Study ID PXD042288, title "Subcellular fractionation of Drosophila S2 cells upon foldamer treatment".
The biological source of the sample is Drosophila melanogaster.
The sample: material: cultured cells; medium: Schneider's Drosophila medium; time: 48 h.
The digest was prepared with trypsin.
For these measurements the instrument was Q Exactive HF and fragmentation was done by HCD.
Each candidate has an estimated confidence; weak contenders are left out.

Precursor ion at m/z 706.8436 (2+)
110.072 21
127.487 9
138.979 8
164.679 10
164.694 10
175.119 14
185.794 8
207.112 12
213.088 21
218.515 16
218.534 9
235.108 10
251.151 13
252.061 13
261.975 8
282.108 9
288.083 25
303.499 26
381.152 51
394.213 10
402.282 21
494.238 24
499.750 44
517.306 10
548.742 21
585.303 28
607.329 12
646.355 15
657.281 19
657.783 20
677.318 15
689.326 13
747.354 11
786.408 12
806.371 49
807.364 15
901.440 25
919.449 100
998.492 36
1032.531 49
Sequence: DQHLIENAETSR
Certainty: near certain
Modified residues: none; Formula: C57H93N19O23; Monoisotopic mass: 1411.6692 Da; Error: +2.5 ppm; Bond coverage: 6 of 11; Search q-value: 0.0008; Source protein: TBC1 domain family member 15 (Tbc1d15-17, Q9VPL5); Species: Drosophila melanogaster; Precursor neutral mass: 1411.673 Da
Annotation: y8 919.449 | b3 381.152 | y7 806.371 | y9 1032.531 | y10++ 585.303 | y8-H2O 901.440 | b4 494.238 | immonium H 110.072 | y6 677.318 | y1 175.119 | HL internal 251.151 | b5 607.329